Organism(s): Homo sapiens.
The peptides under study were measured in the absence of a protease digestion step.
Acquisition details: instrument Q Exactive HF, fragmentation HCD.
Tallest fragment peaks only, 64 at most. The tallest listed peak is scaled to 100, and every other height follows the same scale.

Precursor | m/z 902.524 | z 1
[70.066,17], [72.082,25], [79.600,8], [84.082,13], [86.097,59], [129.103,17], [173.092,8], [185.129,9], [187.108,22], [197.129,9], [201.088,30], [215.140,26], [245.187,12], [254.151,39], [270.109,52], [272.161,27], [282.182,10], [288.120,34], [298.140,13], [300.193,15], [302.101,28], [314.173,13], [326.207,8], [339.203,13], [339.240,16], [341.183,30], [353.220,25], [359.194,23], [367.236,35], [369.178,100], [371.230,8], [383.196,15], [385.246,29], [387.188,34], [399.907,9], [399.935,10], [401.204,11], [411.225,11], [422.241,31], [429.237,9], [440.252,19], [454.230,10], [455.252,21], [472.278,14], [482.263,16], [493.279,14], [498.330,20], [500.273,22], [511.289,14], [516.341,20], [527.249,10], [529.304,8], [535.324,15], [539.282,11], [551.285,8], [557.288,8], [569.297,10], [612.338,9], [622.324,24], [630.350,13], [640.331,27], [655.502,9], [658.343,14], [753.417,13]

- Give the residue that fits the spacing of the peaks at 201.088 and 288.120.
  The residue matching the gap of 87.032 is serine (S), residue mass 87.032.

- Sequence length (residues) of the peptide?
  Residues: 9.

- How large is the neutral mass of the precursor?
  Using (m/z − 1.00728) × 1, the mass is 901.517 Da.

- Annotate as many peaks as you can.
  y2 at 245.187; y5 at 516.341; b2 at 201.088; b3 at 288.120; b4 at 387.188; b5 at 500.273; b7 at 658.343; y4-H2O at 385.246; y5-H2O at 498.330; b4-H2O at 369.178; b5-H2O at 482.263; b6-H2O at 539.282; b7-H2O at 640.331; b8-H2O at 753.417; a2 at 173.092; a4 at 359.194; a5 at 472.278; a7 at 630.350; internal LGT-H2O at 254.151; internal LGT at 272.161; internal SVL-H2O at 282.182; internal SVL at 300.193; internal VLGT at 371.230; internal ESVL at 429.237; immonium V at 72.082; immonium L/I at 86.097

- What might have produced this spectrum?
  AESVLGTLL [secure]

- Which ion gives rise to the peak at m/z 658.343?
  m/z 658.343 represents b7, namely the first 7 residues (AESVLGT), charge 1+.

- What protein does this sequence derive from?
  Dual specificity protein phosphatase 9 (DUSP9, Q99956), residues 102 to 110.

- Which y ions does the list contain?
  y2 and y5.